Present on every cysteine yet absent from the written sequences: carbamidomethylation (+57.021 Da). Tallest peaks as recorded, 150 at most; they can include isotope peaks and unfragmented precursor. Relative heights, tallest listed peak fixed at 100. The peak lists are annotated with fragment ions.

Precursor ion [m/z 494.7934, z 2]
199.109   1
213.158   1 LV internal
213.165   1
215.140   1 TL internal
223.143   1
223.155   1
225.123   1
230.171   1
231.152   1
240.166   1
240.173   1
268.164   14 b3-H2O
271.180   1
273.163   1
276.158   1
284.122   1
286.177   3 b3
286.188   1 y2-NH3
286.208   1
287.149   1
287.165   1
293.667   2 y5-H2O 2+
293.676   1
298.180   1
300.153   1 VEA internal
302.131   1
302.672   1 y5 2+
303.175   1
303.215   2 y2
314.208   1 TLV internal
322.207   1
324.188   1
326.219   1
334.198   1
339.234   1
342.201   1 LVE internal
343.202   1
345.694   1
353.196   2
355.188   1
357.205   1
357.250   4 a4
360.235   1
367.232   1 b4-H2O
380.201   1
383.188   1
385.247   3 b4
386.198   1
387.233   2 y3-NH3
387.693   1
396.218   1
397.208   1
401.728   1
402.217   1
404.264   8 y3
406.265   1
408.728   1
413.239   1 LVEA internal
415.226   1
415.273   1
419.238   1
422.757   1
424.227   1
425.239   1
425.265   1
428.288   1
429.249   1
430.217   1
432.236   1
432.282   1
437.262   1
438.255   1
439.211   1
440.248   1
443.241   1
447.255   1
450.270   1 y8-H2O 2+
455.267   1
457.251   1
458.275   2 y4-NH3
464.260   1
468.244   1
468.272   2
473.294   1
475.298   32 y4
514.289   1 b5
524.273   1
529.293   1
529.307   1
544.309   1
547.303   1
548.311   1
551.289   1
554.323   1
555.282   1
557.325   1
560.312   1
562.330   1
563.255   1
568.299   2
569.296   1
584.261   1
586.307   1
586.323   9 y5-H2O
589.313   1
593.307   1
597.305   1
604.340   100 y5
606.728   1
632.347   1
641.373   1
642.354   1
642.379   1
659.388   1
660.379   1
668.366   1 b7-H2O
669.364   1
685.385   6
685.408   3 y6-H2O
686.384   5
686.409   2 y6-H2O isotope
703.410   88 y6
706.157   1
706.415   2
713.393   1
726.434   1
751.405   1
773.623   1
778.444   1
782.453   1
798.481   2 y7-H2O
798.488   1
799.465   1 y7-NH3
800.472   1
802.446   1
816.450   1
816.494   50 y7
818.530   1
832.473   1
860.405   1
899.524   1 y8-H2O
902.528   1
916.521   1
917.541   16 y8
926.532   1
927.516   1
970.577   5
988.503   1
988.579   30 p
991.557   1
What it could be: {"ATLVEATKR": 0.50, "ATIVEATKR": 0.50}
These differ only by I and L, which have the same mass.

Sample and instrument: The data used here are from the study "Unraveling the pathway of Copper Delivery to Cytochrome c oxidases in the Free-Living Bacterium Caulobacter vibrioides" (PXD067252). Sample: Caulobacter vibrioides NA1000. Sample details: strain: NA1000; material: whole cells. Proteolysis was carried out with trypsin. Acquisition was done on timsTOF Pro.